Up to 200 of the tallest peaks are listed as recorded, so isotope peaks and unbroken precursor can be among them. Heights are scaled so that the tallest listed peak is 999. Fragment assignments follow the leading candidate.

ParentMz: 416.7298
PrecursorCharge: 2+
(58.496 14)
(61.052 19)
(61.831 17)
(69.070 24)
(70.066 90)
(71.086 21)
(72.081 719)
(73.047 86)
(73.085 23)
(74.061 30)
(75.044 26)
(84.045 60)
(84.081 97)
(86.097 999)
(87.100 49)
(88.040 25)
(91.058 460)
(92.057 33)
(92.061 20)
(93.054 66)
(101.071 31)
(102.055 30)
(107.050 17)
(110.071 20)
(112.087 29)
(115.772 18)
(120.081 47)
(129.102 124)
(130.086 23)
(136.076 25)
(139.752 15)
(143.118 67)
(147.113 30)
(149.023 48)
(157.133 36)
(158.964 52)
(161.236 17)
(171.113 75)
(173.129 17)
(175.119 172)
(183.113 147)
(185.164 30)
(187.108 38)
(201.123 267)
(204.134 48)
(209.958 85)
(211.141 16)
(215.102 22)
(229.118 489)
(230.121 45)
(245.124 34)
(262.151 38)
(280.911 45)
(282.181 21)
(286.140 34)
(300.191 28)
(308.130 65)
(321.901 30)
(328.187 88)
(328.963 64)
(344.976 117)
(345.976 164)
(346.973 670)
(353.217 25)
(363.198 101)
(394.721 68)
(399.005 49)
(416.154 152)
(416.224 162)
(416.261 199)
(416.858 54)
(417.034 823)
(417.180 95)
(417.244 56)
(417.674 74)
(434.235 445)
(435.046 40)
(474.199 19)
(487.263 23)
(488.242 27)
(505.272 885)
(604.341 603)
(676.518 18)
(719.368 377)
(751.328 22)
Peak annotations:
86.097  imm. L/I
505.272  y5
72.081  imm. V
604.341  y6
229.118  b2
434.235  y4
719.368  y7
201.123  a2
175.119  y1
416.224  y4-H2O
363.198  y3
328.187  b3
171.113  int(VA)
143.118  int(VA-CO)
87.100  imm. L/I 13C
230.121  b2 13C
262.151  y2
187.108  int(DV-CO)
245.124  y2-NH3
286.140  int(DVA)
74.061  imm. T
112.087  imm. R-NH3
300.191  a3
488.242  y5-NH3
88.040  imm. D
73.085  imm. V 13C
487.263  y5-H2O
215.102  int(DV)
Candidate peptides:
- LDVAATSR: 99%
Calculated mass: 831.4450 Da
Precursor mass error: +0.0 ppm
Share of listed intensity explained: 55%
Bond coverage: 7 of 7
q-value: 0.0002
Source protein: cysteine desulfurase (sufS, A0A060HFV0)
Residues: 380-387
Organism: Nitrososphaera viennensis
Measured neutral mass: 831.445 Da

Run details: The sample comes from Nitrososphaera viennensis EN76. Sample details: strain: EN76; material: membrane fraction; medium: freshwater medium with ammonium chloride and pyruvate; setting: continuous bioreactor culture; extract: n-dodecyl-beta-D-maltoside solubilised membrane proteins, gel bands. Protein cleavage by trypsin. Data were collected on Q Exactive HF. Processing: isotope clusters collapsed and converted to charge 1; other peaks left as measured.